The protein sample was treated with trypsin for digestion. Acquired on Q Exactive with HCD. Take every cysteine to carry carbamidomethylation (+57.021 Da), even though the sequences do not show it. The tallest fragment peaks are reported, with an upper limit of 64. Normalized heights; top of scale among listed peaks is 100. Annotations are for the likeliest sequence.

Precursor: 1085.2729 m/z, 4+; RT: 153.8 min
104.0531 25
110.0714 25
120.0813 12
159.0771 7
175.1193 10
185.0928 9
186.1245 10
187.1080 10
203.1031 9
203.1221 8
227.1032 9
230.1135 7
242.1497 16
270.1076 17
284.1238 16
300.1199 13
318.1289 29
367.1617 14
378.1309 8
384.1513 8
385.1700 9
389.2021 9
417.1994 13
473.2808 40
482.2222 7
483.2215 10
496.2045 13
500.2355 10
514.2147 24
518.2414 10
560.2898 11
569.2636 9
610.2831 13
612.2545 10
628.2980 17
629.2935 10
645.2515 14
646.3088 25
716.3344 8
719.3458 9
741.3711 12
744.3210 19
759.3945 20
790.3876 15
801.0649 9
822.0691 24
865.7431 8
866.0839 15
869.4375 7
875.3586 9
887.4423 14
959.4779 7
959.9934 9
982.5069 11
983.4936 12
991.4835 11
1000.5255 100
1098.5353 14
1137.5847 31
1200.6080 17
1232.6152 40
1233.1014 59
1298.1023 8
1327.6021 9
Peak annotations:
- y1, 175.12
- y4, 473.28
- y6, 719.35
- y7, 790.39
- y10, 1137.58
- y17^2+, 991.48
- y22^2+, 1232.62
- y22^3+, 822.07
- y23^2+, 1298.10
- y23^3+, 865.74
- b2, 203.10
- b3, 318.13
- b4, 417.20
- b5, 518.24
- b7, 646.31
- b8, 759.39
- b9, 887.44
- b10, 1000.53
- y10-H2O^2+, 560.29
- y22-CH4SO^2+, 1200.61
- b2-H2O, 185.09
- b3-H2O, 300.12
- b5-H2O, 500.24
- b7-H2O, 628.30
- b8-H2O, 741.37
- b9-H2O, 869.44
- b10-H2O, 982.51
- b10-NH3, 983.49
- a4, 389.20
- internal-TG, 159.08
- internal-PE, 227.10
- internal-TGA, 230.11
- internal-IQ, 242.15
- internal-PGD, 270.11
- internal-PEG, 284.12
- internal-PGDN, 384.15
- internal-PEGT, 385.17
- internal-PGDNV, 483.22
- internal-PEGTE, 514.21
- internal-PEGTEM, 645.25
- imm(M), 104.05
- imm(H), 110.07
- y23^3+ 13C, 866.08
Peptide call: TTDVTGAIQLPEGTEMVMPGDNVEM(+15.99)NVELIHPIAMDQGLR
Probability correct: 85%
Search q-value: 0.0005
Stretches of unproven order: G6-A7, P11-V17, P19-V23, E24-I30, H31-I33, M35-D36, Q37-L39